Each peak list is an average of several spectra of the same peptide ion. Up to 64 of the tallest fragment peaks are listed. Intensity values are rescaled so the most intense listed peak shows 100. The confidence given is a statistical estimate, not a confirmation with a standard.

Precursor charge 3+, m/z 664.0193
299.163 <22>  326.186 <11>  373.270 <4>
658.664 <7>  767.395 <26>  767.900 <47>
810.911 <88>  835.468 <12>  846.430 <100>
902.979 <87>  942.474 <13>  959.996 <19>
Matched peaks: 373.270 [y3] | 835.468 [y6] | 767.395 [y12^2] | 810.911 [y13^2] | 846.430 [y14^2] | 902.979 [y15^2] | 959.996 [y16^2] | 299.163 [b3] | 767.900 [y12^2 13C]
Proposed sequence: ANLASFLTHEAFEWLLK (strong, 90%)
Intensity explained: 93% | Cleavages seen: 7 of 16 | Order taken from the database: F6-A11, F12-W14, L15-K17

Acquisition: Organism of origin: Zea mays. Fragmentation was carried out by CID.